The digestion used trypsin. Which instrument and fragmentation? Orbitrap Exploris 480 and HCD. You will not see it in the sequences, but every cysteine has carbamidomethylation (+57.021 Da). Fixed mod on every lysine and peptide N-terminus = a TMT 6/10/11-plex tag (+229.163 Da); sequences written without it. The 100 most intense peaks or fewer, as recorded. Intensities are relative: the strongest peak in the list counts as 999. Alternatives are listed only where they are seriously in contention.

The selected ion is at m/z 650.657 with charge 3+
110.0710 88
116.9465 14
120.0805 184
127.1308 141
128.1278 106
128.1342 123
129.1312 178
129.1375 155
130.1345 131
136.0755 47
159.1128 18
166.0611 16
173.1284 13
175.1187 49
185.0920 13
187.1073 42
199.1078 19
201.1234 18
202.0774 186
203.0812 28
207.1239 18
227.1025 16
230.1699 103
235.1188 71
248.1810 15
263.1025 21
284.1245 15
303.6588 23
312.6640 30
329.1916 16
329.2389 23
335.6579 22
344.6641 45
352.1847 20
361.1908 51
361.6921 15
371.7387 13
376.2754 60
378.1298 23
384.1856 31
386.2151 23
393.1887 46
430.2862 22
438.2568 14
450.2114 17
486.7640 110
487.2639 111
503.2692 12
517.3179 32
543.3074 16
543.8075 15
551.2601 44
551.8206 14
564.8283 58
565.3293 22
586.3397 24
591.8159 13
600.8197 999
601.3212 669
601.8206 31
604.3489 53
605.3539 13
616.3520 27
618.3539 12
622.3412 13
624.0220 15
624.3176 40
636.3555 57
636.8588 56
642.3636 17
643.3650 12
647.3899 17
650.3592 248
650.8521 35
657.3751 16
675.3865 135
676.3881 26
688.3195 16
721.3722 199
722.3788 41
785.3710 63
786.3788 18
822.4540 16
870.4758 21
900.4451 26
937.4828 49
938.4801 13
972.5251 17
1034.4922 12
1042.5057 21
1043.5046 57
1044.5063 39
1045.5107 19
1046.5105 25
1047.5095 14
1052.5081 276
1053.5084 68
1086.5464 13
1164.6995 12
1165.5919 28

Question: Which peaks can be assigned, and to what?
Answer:
175.1187  y_1+ +R
393.1887  y_3+ +AM[+15.9949]
450.2114  y_4+ +G
551.2601  y_5+ +T
688.3195  y_6+ +H
344.6641  y_6++
785.3710  y_7+ +P
430.2862  b_2+ +SL
517.3179  b_3+ +S
604.3489  b_4+ +S
675.3865  b_5+ +A
822.4540  b_6+ +F
937.4828  b_7+ +D
1052.5081  b_8+ +D
1165.5919  b_9+ +I
329.1916  y_3-CH4SO+
386.2151  y_4-CH4SO+
487.2639  y_5-CH4SO+
624.3176  y_6-CH4SO+
312.6640  y_6-CH4SO++
335.6579  y_6-H2O++
721.3722  y_7-CH4SO+
384.1856  y_7-H2O++
586.3397  b_4-H2O+
657.3751  b_5-H2O+
1034.4922  b_8-H2O+
647.3899  a_5+
378.1298  internal FDD
110.0710  immonium H
120.0805  immonium F
230.1699  intact tag
127.1308  reporter ion
128.1278  reporter ion
128.1342  reporter ion
129.1312  reporter ion
129.1375  reporter ion
130.1345  reporter ion
605.3539  b_4+ 13C
676.3881  b_5+ 13C
722.3788  y_7-CH4SO+ 13C
786.3788  y_7+ 13C
938.4801  b_7+ 13C
1053.5084  b_8+ 13C

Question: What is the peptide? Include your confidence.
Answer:
1) SLSSAFDDIPHTGAM[+15.9949]R (0.99)

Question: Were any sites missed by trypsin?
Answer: None.

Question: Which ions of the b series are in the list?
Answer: b2, b3, b4, b5, b6, b7, b8 and b9.

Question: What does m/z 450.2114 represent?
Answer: At m/z 450.2114 the ion is y_4+, which denotes the last 4 residues (GAMR), charge 1+.

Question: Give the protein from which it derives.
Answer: Carboxypeptidase Q (EG352_01590, A0AAD0YX97, Chryseobacterium indologenes), residues 194 to 209.